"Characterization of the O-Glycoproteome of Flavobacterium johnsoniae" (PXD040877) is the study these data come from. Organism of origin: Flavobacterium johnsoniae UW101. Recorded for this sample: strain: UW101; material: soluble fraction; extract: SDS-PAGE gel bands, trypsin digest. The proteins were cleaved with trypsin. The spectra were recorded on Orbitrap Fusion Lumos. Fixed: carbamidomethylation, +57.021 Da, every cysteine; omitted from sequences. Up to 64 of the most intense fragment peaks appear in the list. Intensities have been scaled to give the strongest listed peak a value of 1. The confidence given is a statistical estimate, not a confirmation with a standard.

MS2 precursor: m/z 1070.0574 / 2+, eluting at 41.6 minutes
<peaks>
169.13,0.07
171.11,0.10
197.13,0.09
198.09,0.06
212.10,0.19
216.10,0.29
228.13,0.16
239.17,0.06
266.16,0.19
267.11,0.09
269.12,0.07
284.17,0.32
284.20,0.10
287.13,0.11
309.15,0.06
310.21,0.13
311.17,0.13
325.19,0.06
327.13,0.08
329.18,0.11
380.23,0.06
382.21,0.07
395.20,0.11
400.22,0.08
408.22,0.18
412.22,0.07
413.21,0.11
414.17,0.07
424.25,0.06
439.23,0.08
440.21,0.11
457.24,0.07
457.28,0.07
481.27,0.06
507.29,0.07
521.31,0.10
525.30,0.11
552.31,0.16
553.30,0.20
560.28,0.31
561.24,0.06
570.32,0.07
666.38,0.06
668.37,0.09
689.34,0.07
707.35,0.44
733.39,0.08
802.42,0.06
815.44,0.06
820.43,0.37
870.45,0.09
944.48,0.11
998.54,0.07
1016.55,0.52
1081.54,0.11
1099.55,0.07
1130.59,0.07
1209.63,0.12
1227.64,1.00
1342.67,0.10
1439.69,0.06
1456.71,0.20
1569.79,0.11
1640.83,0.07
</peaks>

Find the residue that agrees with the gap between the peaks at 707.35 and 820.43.
The observed gap, 113.08, agrees with the residue mass of leucine or isoleucine (L/I), 113.08.

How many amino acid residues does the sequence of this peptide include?
The peptide has 19 residues.

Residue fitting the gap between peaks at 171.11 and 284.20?
Gap: 113.09 | Match: leucine or isoleucine (L/I) | Residue mass: 113.08

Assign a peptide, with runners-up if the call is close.
GLLNTAINDPNPVLFFEHK [99%]

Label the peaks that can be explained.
{"284.17": "y2 +HK", "413.21": "y3 +E", "560.28": "y4 +F", "707.35": "y5 +F", "820.43": "y6 +L", "1016.55": "y8 +PV", "1130.59": "y9 +N", "1227.64": "y10 +P", "1342.67": "y11 +D", "1456.71": "y12 +N", "1569.79": "y13 +I", "1640.83": "y14 +A", "171.11": "b2 +GL", "284.20": "b3 +L", "570.32": "b6 +NTA", "266.16": "y2-H2O", "395.20": "y3-H2O", "689.34": "y5-H2O", "802.42": "y6-H2O", "998.54": "y8-H2O", "1209.63": "y10-H2O", "1439.69": "y12-NH3", "380.23": "b4-H2O", "481.27": "b5-H2O", "552.31": "b6-H2O", "553.30": "b6-NH3", "666.38": "b7-NH3", "169.13": "internal PV-CO", "197.13": "internal PV", "198.09": "internal NT-H2O", "212.10": "internal PN", "216.10": "internal NT", "228.13": "internal LN", "267.11": "internal EH", "269.12": "internal NTA-H2O", "287.13": "internal NTA", "309.15": "internal PNP", "310.21": "internal PVL", "311.17": "internal NPV", "327.13": "internal NDP", "329.18": "internal LNT", "400.22": "internal LNTA", "408.22": "internal LFF", "414.17": "internal FEH", "424.25": "internal NPVL", "440.21": "internal INDP", "457.28": "internal PVLF", "507.29": "internal VLFF", "521.31": "internal PNPVL", "561.24": "internal FFEH", "668.37": "internal PNPVLF", "733.39": "internal PVLFFE"}

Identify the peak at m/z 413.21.
The ion observed at m/z 413.21 is y3. It represents the last 3 residues (EHK), charge 1+.